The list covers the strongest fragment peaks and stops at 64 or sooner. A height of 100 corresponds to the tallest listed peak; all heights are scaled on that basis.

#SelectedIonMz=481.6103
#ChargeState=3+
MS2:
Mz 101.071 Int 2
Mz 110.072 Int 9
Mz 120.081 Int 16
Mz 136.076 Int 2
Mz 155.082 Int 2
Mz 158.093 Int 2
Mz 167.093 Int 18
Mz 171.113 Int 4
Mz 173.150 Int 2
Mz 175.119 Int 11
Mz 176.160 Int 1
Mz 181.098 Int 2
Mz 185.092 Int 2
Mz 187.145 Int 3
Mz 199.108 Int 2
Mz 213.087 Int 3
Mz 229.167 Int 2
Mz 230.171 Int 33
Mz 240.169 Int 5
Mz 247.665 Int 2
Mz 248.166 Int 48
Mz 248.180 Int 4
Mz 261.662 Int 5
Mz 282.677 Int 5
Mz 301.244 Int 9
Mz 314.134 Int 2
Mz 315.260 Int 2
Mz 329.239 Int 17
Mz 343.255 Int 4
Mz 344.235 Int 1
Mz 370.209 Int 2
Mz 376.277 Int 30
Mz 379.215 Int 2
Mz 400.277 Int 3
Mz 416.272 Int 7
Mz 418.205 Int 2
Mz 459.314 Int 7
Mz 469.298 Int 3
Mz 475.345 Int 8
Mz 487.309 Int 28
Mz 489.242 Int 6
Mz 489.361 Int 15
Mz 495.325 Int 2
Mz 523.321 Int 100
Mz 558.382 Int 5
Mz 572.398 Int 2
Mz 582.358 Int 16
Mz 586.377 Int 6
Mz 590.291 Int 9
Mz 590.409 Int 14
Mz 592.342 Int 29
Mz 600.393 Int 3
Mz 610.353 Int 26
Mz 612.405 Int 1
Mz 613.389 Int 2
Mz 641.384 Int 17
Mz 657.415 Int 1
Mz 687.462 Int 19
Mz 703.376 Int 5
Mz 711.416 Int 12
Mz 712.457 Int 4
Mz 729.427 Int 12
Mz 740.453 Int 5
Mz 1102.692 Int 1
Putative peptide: (tmt)-VSAPGVLTAQDR (99%)
Modifications: a TMT 6/10/11-plex tag on the N-terminus; Elemental formula: C59[13C]4H108N17[15N]O20; Precursor error: -0.1 ppm; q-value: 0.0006; Source protein: 182 kDa tankyrase-1-binding protein (TNKS1BP1, Q9C0C2); Organism: Homo sapiens; Neutral mass: 1441.809 Da; Order taken from the database: P4-G5, Q10-D11
Fragment matches: 101.071 = imm Q, 158.093 = y1-NH3, 175.119 = y1, 230.171 = tag ion, 301.244 = a1, 329.239 = b1, 416.272 = b2, 418.205 = y3, 459.314 = a3, 469.298 = b3-H2O, 487.309 = b3, 489.242 = y4, 590.291 = y5, 613.389 = a5, 641.384 = b5, 703.376 = y6, 712.457 = a6, 740.453 = b6

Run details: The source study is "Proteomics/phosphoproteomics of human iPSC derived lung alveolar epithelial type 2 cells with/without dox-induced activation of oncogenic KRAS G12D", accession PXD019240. Source organism: Homo sapiens. Recorded for this sample: strain: iPSC line with NKX2-1 GFP and SFTPC tdTomato reporters; material: iPSC-derived alveolar epithelial type 2 cells; genotype: doxycycline-inducible KRAS G12D in AAVS1; extract: whole proteome; tmt mix: doxycycline vs vehicle. Enzymatic digestion was performed using trypsin. Tandem mass spectra were obtained on Q Exactive HF-X. These are deconvoluted peaks, so an ion of higher charge, the precursor included, can appear at its 1+ m/z.